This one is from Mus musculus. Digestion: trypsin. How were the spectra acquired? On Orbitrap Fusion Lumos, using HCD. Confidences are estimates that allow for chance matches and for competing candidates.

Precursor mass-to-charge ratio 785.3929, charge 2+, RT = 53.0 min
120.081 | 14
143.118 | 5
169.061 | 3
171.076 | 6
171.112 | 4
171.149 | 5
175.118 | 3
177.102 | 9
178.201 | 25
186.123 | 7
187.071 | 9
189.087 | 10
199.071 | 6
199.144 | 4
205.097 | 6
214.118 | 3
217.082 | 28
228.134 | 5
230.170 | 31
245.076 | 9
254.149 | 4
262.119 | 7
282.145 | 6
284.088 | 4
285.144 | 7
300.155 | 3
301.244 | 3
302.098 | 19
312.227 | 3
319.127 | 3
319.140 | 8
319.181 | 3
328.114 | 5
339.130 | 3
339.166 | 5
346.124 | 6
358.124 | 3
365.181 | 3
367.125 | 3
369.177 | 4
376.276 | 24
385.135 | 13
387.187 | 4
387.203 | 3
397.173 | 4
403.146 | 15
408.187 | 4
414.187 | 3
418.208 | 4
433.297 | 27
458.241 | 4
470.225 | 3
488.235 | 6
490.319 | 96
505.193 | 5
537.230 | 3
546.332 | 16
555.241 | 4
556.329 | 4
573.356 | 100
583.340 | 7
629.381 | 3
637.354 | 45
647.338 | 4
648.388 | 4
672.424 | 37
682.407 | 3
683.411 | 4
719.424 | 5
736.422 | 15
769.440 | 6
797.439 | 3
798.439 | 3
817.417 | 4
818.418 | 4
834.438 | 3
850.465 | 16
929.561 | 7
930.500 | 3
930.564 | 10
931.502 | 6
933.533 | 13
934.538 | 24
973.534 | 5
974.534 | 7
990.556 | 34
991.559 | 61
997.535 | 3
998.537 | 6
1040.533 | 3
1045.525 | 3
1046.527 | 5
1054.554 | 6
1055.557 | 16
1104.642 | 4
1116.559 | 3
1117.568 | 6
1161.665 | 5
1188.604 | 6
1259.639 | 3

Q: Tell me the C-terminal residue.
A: It is lysine (K).

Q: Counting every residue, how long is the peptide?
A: The peptide is 13 residues long.

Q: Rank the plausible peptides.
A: TDEGLGFNVM(+15.99)GGK(+229.16)
Assignment confidence: very high, 99%

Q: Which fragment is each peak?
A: immonium F (120.081), a2 (189.087), b2-H2O (199.071), b2 (217.082), internal GLG (228.134), whole tag (230.170), internal EGL-H2O (282.145), internal DEG-H2O (284.088), internal EGL (300.155), internal DEG (302.098), internal GFN (319.140), b3-H2O (328.114), b3 (346.124), y1 (376.276), b4-H2O (385.135), b4 (403.146), internal GFNV (418.208), y2 (433.297), y3 (490.319), b6-H2O (555.241), y4-CH4SO (573.356), y4 (637.354), y5-CH4SO (672.424), y5 (736.422), y6 (850.465), y7-CH4SO (933.533), y8-CH4SO (990.556), y7 (997.535), y8 (1054.554)

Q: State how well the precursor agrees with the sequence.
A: The deviation from the calculated m/z of 785.3927 is +0.3 ppm.

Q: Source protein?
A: Protein lin-7 homolog A (Lin7a, Q8JZS0), residues 114 to 126.

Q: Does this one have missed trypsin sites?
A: No missed cleavages.